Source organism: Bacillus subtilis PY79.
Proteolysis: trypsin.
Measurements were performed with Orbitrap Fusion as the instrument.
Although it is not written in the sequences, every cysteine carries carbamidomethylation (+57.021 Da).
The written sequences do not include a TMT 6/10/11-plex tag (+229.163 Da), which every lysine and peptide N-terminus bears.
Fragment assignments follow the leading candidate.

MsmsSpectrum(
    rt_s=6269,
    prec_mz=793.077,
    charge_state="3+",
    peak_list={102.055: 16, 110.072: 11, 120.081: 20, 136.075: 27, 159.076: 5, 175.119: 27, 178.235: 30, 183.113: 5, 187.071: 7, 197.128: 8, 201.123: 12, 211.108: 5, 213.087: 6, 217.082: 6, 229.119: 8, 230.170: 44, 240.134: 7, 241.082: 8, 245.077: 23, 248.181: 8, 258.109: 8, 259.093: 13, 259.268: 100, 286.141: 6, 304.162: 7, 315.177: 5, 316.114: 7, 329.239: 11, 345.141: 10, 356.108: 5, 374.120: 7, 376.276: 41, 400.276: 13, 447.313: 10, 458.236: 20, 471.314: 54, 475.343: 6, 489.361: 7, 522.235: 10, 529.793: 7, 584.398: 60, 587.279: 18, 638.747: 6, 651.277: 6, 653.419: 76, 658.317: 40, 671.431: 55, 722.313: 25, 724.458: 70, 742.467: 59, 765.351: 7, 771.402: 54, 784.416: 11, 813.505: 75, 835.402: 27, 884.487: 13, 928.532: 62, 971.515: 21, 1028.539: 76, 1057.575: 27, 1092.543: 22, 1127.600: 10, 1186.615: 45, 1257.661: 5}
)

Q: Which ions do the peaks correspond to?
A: y1 at 175.12; y2 at 304.16; y4 at 522.24; y5 at 651.28; y6 at 722.31; y7 at 835.40; y10 at 1092.54; b1 at 329.24; b2 at 400.28; b3 at 471.31; b4 at 584.40; b5 at 671.43; b6 at 742.47; b7 at 813.51; b8 at 928.53; b9 at 1057.58; b10 at 1186.62; y4-64 at 458.24; y5-64 at 587.28; y6-64 at 658.32; y7-64 at 771.40; y8-64 at 884.49; y9-64 at 971.52; y10-64 at 1028.54; y11-64 at 1127.60; b5-18 at 653.42; b6-18 at 724.46; internal-SA at 159.08; internal-IS-18 at 183.11; internal-AD at 187.07; internal-IS at 201.12; internal-EV-18 at 211.11; internal-DE-28 at 217.08; internal-EV at 229.12; internal-EE-18 at 241.08; internal-DE at 245.08; internal-AAD at 258.11; internal-EE at 259.09; internal-EVG at 286.14; internal-ADE at 316.11; internal-SAAD at 345.14; internal-DEE-18 at 356.11; internal-DEE at 374.12; imm(E) at 102.06; tag ion at 230.17

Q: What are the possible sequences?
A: VAAISAADEEVGSLIAEAM[Oxidation]ER (prob. 99%)

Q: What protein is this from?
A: Chaperonin GroEL (groEL, P28598), residues 146 to 166 (not unique: other genes encoding it, 1).

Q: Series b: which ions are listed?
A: b1, b2, b3, b4, b5, b6, b7, b8, b9 and b10.

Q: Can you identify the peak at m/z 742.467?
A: The annotation at m/z 742.467 is b6, which stands for the first 6 residues (VAAISA), charge 1+.

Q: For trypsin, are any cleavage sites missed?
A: Zero.